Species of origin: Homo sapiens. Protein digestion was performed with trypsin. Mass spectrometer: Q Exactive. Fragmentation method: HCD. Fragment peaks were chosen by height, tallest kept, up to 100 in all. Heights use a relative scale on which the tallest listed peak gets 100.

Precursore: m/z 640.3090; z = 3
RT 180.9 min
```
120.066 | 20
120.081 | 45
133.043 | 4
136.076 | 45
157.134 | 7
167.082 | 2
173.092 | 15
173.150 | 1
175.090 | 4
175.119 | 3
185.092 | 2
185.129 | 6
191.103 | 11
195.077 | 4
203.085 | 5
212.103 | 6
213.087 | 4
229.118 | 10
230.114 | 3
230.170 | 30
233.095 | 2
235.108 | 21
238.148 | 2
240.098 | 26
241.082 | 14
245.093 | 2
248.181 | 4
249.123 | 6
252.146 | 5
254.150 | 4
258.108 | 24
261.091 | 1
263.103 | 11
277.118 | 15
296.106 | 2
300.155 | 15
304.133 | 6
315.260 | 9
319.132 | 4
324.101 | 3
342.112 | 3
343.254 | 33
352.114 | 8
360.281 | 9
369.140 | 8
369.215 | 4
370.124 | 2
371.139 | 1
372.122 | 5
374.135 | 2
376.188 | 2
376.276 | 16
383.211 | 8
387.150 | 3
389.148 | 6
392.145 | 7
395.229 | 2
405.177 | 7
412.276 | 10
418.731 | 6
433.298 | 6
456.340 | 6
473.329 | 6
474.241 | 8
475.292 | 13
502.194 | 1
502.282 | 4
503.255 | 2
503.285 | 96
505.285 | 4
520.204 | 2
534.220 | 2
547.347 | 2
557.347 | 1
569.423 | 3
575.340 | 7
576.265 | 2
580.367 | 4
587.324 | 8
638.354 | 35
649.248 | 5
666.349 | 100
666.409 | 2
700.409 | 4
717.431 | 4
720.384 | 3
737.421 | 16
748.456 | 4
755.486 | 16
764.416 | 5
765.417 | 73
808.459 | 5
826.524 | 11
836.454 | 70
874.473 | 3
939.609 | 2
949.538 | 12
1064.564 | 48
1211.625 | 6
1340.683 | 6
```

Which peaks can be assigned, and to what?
{"120.066": "y1", "120.081": "imm. F", "133.043": "imm. C(cam)", "136.076": "imm. Y", "157.134": "int AL-CO", "173.092": "y2-H2O", "175.090": "int MA-CO", "185.129": "int AL", "191.103": "y2", "203.085": "int MA", "229.118": "int LD", "230.114": "int EQ-CO", "230.170": "intact tag", "233.095": "int EM-CO", "235.108": "int DF-CO", "240.098": "int EQ-H2O", "249.123": "int FE-CO", "258.108": "int EQ", "261.091": "int EM", "263.103": "int DF", "277.118": "int FE", "296.106": "int C(cam)Y-CO", "300.155": "int ALD", "304.133": "y3-H2O", "315.260": "a1", "324.101": "int C(cam)Y", "343.254": "b1", "369.140": "int EQE-H2O", "371.139": "int QEM-H2O", "374.135": "int DFE-H2O", "376.188": "int LDF", "387.150": "int EQE", "389.148": "int QEM", "392.145": "int DFE", "405.177": "int FEQ", "475.292": "a2", "503.285": "b2", "520.204": "int DFEQ", "534.220": "int FEQE", "638.354": "a3", "666.349": "b3", "737.421": "a4", "765.417": "b4", "808.459": "a5", "836.454": "b5", "949.538": "b6", "1064.564": "b7", "1211.625": "b8", "1340.683": "b9"}

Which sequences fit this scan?
(tmt)-LC(cam)YVALDFEQEMAT
Match probability: 99%

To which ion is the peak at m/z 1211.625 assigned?
The peak at m/z 1211.625 is b8: the first 8 residues (LCYVALDF), charge 1+.